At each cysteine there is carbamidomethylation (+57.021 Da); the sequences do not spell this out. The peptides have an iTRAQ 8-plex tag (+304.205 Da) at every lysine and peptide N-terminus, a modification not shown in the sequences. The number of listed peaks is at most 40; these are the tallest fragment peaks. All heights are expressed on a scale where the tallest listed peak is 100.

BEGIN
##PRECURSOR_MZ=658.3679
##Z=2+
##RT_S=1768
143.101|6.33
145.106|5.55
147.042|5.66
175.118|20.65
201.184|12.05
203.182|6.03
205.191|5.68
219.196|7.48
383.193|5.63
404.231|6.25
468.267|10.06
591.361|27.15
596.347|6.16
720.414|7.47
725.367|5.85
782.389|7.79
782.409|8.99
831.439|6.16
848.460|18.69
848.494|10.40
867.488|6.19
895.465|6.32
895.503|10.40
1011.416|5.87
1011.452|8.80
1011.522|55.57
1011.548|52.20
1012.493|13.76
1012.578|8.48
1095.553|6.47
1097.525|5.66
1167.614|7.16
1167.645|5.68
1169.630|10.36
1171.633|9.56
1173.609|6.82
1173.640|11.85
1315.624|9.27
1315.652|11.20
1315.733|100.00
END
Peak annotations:
y1 175.118
y3-NH3 404.231
b1 468.267
y5 591.361
y6 720.414
b3 725.367
b4 782.389
y7-NH3 831.439
y7 848.460
b5 895.465
Peptide: YQEGIFVR, probability 0.99
Modifications: only the fixed ones | Molecular formula: C54[13C]7H94N15[15N]O16 | Precursor mass error: -2.0 ppm | Matched intensity: 21% | Bonds covered: 6 of 7 | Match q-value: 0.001 | Protein's organism: Felis catus | Observed mass: 1314.721 Da | Order taken from the database: F6-V7

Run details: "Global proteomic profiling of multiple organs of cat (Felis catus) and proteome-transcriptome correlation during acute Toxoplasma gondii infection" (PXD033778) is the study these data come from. Material from Felis catus was analysed. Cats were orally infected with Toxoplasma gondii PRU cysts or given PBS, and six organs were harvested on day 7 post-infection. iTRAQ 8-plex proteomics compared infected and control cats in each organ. Tissue lysed in urea/thiourea, trypsin digestion, 8-plex iTRAQ labelling, SCX into 20 fractions, nanoLC on C18, TripleTOF 5600 data-dependent acquisition. Recorded for this sample: time: 7 days post-infection. Digest: trypsin. Mass spectrometer used: TripleTOF 5600.